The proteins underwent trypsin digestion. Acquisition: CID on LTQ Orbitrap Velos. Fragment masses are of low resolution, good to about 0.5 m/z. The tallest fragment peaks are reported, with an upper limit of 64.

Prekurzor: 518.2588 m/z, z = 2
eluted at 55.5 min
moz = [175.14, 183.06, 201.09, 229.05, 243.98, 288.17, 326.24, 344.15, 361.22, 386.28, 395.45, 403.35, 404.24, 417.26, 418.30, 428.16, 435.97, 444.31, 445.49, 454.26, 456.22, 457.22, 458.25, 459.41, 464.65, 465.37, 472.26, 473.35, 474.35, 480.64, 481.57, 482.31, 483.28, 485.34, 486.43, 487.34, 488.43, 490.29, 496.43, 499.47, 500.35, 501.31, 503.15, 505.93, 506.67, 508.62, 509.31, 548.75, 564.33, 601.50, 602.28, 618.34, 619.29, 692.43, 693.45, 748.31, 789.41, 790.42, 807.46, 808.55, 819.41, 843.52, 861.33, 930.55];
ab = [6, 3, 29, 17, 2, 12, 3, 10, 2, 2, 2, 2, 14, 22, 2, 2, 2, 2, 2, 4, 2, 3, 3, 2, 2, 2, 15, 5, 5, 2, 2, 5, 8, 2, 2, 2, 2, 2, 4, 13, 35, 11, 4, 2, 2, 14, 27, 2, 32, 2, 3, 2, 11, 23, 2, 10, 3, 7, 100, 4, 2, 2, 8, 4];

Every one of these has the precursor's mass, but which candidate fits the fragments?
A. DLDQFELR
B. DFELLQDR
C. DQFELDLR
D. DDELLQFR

DLDQFELR, choice A. Looking at matched b and y ions, we get 13 for A, 4 for B, 6 for C and 4 for D.

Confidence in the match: confident
Assigned peaks: 175.14 = y1, 201.09 = a2, 229.05 = b2, 288.17 = y2, 326.24 = b3-H2O, 344.15 = b3, 404.24 = y6^2, 417.26 = y3, 418.30 = y3 13C, 454.26 = b4-H2O, 472.26 = b4, 473.35 = b4 13C, 509.31 = parent-H2O^2, 564.33 = y4, 602.28 = b5-NH3, 619.29 = b5, 692.43 = y5, 693.45 = y5 13C, 748.31 = b6, 789.41 = y6-H2O, 790.42 = y6-NH3, 807.46 = y6, 808.55 = y6 13C, 861.33 = b7